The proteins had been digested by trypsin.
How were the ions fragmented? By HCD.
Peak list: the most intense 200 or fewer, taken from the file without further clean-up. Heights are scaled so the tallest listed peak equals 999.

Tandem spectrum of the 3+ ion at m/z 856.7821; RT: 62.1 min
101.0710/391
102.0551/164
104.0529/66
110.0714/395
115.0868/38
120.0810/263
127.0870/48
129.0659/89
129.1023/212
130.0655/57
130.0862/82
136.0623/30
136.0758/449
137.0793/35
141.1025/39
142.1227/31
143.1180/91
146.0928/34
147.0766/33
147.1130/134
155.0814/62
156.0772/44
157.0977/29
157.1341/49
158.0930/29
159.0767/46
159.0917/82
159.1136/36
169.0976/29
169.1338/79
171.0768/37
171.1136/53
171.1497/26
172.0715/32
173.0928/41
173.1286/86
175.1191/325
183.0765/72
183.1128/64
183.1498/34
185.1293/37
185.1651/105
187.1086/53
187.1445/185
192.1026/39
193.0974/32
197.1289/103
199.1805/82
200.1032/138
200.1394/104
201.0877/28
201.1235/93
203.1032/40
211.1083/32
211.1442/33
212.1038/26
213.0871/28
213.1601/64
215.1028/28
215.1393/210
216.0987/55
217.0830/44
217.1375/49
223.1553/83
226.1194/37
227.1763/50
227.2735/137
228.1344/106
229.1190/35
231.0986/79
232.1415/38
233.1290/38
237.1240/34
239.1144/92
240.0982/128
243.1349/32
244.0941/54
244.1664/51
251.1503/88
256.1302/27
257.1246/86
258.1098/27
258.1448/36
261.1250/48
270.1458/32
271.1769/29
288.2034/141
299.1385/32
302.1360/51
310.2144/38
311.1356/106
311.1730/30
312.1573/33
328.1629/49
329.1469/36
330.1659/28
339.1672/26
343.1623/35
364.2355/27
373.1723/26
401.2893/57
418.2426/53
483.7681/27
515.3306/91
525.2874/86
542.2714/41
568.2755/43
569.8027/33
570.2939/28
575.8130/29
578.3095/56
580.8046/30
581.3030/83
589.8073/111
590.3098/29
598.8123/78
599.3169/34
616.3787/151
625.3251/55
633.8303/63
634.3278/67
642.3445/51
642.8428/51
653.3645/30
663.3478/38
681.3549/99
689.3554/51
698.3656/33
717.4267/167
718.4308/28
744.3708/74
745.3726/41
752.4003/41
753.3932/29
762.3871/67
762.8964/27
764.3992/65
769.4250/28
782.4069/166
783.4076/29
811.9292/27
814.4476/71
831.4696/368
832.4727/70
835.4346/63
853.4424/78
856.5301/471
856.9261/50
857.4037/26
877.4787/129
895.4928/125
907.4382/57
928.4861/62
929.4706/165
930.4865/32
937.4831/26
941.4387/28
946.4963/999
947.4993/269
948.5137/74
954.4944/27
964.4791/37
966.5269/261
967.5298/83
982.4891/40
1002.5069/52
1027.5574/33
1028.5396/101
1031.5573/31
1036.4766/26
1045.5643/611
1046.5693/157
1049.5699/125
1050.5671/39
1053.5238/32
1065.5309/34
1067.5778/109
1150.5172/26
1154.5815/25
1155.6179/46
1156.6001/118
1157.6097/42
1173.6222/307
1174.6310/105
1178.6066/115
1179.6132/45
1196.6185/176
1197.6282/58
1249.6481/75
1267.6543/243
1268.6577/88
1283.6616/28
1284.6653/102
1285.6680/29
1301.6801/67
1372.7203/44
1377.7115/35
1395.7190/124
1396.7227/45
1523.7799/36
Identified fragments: 101.0710: Q immonium; 102.0551: E immonium; 110.0714: H immonium; 155.0814: internal AT-H2O; 157.1341: internal LA-CO; 158.0930: y1-NH3; 173.0928: internal AT; 175.1191: y1; 183.0765: internal EA-H2O; 185.1293: internal LA; 187.1086: internal VD-CO; 187.1445: a2; 197.1289: b2-H2O; 199.1805: internal IL-CO; 200.1032: internal AQ; 200.1394: internal QV-CO; 201.0877: internal EA; 201.1235: internal LD-CO; 203.1032: internal TT; 213.0871: internal TE-H2O; 215.1028: internal VD; 215.1393: b2; 216.0987: internal NT; 217.0830: internal DT; 227.1763: internal IL; 228.1344: internal QV; 229.1190: internal LD; 231.0986: internal TE; 239.1144: internal TH; 257.1246: internal QQ; 271.1769: y2-NH3; 288.2034: y2; 302.1360: internal ATE; 310.2144: b3-H2O; 311.1356: internal EAQ-H2O; 312.1573: internal TLD-H2O; 328.1629: internal AQQ; 329.1469: internal EAQ; 330.1659: internal TLD; 343.1623: internal QVD; 373.1723: internal ATEA; 401.2893: y3; 483.7681: b9 2+; 515.3306: y4; 525.2874: b10-H2O 2+; 578.3095: y10-H2O 2+; 589.8073: b11-H2O 2+; 590.3098: b11-H2O 2+ isotope; 598.8123: b11 2+; 599.3169: b11 2+ isotope; 616.3787: y5; 625.3251: b12-H2O 2+; 634.3278: b12 2+; 642.3445: y11-H2O 2+; 642.8428: y11-H2O 2+ isotope; 653.3645: a6; 663.3478: b6-H2O; 681.3549: b6; 689.3554: b13-H2O 2+; 698.3656: b13 2+; 717.4267: y6; 718.4308: y6 isotope; 762.3871: b14 2+; 764.3992: b7-H2O; 782.4069: b7; 783.4076: b7 isotope; 811.9292: b15 2+; 814.4476: y7-NH3; 831.4696: y7; 832.4727: y7 isotope; 877.4787: b8-H2O; 895.4928: b8; 928.4861: y8-H2O; 929.4706: y8-NH3; 946.4963: y8; 947.4993: y8 isotope; 966.5269: b9; 967.5298: b9 isotope; 1027.5574: y9-H2O; 1028.5396: y9-NH3; 1045.5643: y9; 1046.5693: y9 isotope; 1049.5699: b10-H2O; 1050.5671: b10-H2O isotope; 1067.5778: b10; 1155.6179: y10-H2O; 1156.6001: y10-NH3; 1157.6097: y10-NH3 isotope; 1173.6222: y10; 1174.6310: y10 isotope; 1178.6066: b11-H2O; 1179.6132: b11-H2O isotope; 1196.6185: b11; 1197.6282: b11 isotope; 1249.6481: b12-H2O; 1267.6543: b12; 1268.6577: b12 isotope; 1283.6616: y11-H2O; 1284.6653: y11-NH3; 1285.6680: y11-NH3 isotope; 1301.6801: y11; 1372.7203: y12; 1377.7115: b13-H2O; 1395.7190: b13; 1396.7227: b13 isotope; 1523.7799: b14
Best match: LTLDTHTLATEAQQVDNTTNILR, 0.99
Modified residues: none | Monoisotopic mass: 2567.3191 Da | Intensity explained: 66% | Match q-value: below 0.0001 | Residues whose order the peaks leave open: L1-T2, L3-H6